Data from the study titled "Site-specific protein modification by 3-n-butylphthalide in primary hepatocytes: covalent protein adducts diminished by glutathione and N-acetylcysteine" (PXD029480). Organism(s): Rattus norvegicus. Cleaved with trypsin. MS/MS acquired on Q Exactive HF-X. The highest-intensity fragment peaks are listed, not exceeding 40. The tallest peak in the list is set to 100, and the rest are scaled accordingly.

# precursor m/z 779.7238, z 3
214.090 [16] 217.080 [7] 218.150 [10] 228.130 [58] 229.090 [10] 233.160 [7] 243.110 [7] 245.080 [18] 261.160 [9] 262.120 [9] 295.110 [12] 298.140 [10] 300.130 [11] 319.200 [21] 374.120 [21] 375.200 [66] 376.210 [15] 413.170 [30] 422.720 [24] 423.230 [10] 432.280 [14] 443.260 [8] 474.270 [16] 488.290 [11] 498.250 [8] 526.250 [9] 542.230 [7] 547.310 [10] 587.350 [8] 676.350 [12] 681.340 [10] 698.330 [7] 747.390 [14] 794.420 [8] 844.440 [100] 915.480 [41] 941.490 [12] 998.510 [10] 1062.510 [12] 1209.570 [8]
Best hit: INFLVNNAGGQFM(ox)APAEDITAK (prob. 0.99)
Mods: oxidation on M13; Formula: C103H161N27O33S; Calculated mass: 2336.1471 Da; Bonds covered: 14 of 21; Protein: Peroxisomal trans-2-enoyl-CoA reductase (Pecr, Q9WVK3); Location: 101-122; Protein's organism: Rattus norvegicus; Observed mass: 2336.150 Da
Annotated peaks:
- 218.150: y2
- 228.130: b2
- 243.110: int(NAG)
- 261.160: int(FL)
- 262.120: int(NF)
- 295.110: int(FM(ox))
- 298.140: int(PAE)
- 300.130: int(NNA)
- 319.200: y3
- 375.200: b3
- 422.720: y8²⁺
- 432.280: y4
- 474.270: int(NFLV)
- 488.290: b4
- 526.250: int(PAEDI)
- 547.310: y5
- 587.350: b5
- 676.350: y6
- 747.390: y7
- 844.440: y8
- 915.480: y9
- 998.510: y10-CH4SO
- 1062.510: y10
- 1209.570: y11